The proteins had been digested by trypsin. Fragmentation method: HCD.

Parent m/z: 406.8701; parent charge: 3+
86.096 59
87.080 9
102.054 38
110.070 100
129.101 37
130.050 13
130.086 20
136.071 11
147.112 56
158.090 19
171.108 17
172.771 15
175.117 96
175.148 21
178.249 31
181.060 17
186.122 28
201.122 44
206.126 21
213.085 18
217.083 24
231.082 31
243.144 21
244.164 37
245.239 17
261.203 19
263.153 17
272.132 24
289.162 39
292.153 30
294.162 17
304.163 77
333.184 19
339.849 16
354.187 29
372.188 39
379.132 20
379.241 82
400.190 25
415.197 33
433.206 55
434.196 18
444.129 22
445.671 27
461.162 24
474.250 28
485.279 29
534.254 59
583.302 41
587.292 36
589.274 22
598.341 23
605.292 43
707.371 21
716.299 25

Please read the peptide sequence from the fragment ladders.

The neutral mass is 1217.588 Da for the 3+ precursor at m/z 406.8701.

y ions read from the C-terminal end; the starting point is water plus a proton (19.018):
y1 175.117: +156.099 = R
y2 304.163: +129.046 = E
y3 433.206: +129.043 = E
y4 534.254: +101.048 = T
y5 605.292: +71.038 = A
From the last y ion up to MH+: 613.30 = a stretch of undetermined residues

b series | from N-terminus | start H+ (1.007):
b2 243.144: +242.137 = possibly E + L/I, or K + N (order not shown)
b3 372.188: +129.044 = E
b4 485.279: +113.091 = L/I

From b 485.279, y 605.292 and the neutral mass: 129.03 = E

The steps fix [242.137]ELEATEER, where a mass stands for residues that they leave open. L = Leu or Ile.

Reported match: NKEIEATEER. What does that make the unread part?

242.137 Da is NK, whose residues add up to 242.138.
Total: 1217.589 Da calculated, 1217.588 Da from the precursor.

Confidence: 0.99
Ions assigned: 175.117 [y1], 304.163 [y2], 86.096 [imm(L/I)], 534.254 [y4], 433.206 [y3], 605.292 [y5], 372.188 [b3], 102.054 [imm(E)], 415.197 [y3-H2O], 485.279 [b4], 243.144 [b2], 158.090 [y1-NH3]